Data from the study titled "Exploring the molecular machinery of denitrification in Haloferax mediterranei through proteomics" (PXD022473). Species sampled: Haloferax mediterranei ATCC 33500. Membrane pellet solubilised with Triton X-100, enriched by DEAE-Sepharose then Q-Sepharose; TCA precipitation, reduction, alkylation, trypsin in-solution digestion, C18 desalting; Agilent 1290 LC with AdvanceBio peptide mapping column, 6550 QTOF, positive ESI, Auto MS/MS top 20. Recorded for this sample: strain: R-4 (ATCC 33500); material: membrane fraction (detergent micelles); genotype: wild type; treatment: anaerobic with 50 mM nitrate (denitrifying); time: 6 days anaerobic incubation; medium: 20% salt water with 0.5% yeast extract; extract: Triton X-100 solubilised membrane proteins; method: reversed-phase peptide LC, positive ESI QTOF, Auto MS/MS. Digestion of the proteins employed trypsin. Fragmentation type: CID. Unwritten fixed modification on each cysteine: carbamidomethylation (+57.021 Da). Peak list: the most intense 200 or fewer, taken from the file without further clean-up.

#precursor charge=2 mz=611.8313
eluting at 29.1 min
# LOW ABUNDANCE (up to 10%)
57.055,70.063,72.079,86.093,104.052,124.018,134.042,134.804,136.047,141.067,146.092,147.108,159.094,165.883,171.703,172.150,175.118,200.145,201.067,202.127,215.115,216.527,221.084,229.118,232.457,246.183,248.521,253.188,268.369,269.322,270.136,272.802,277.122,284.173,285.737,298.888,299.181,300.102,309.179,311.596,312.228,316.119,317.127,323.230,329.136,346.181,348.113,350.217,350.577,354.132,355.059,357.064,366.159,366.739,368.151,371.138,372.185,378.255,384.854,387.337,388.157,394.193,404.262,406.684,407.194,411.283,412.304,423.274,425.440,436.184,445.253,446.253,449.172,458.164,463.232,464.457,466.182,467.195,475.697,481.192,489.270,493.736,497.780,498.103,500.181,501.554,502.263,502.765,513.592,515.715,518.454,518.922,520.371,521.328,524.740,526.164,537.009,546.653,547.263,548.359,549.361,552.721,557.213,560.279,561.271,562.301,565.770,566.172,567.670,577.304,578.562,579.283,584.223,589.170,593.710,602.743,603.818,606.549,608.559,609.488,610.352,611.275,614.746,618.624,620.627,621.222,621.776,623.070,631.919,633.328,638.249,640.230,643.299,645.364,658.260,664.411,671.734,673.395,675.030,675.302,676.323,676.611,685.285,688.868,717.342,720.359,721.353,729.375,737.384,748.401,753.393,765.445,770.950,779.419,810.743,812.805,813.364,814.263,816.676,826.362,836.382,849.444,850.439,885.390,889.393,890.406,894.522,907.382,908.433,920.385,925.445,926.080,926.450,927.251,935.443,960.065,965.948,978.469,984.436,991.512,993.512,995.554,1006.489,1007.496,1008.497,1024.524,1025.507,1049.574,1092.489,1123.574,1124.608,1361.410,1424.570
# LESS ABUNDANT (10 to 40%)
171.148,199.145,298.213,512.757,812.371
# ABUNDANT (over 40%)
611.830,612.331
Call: VVVIHDDVNGR
How sure: near certain, 99%
Modifications: none
Mass error: +1.2 ppm
Intensity explained: 64%
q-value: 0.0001
Ion assignments:
611.830 p 2+
612.331 p 2+ M+1
199.145 b2
171.148 a2
812.371 y7
512.757 y9 2+
298.213 b3
406.684 y7 2+
463.232 y8 2+
675.302 y6
925.445 y8
72.079 immonium V
1024.524 y9
445.253 y4
312.228 int. VVI
175.118 y1
562.301 y10 2+
548.359 b5
560.279 y5
549.361 b5 M+1
446.253 y4 M+1
645.364 b6-H2O
346.181 y3
908.433 y8-NH3
926.450 y8 M+1
172.150 a2 M+1
1006.489 y9-H2O
1007.496 y9-H2O M+1
1123.574 y10
215.115 y2-NH3
991.512 b9
350.217 int. VIH
1008.497 y9-H2O M+2